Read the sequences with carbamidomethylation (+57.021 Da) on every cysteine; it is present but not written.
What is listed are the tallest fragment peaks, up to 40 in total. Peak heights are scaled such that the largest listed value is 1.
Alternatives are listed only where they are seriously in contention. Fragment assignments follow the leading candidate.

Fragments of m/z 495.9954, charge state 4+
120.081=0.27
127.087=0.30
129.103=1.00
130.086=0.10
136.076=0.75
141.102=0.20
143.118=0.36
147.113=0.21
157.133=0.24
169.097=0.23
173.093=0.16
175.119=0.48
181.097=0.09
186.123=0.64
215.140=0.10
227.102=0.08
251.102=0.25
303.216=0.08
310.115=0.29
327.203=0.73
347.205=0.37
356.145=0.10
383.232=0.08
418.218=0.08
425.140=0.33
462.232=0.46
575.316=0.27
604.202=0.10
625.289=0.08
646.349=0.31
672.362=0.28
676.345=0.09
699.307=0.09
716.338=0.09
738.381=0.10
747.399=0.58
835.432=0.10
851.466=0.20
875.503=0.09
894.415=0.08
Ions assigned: 175.119 y1, 186.123 a2, 310.115 internal DGH, 347.205 y3, 356.145 internal PEE, 425.140 internal DGHD, 462.232 y4, 575.316 y5, 646.349 y6, 672.362 y12^2, 747.399 y7, 875.503 y8
Sequence: NVDGHDPEEIKTAIDTAR (prob. 90%)
Mods: none
Theoretical neutral mass: 1979.9548 Da
Precursor error: -1.2 ppm
Backbone bonds with an ion: 8 of 17
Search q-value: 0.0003
Precursor neutral mass: 1979.952 Da
Order not shown by the fragments: N1-D6, P7-I10, T16-A17

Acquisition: The proteins were cleaved with trypsin. Instrument = Q Exactive Plus; fragmentation = HCD.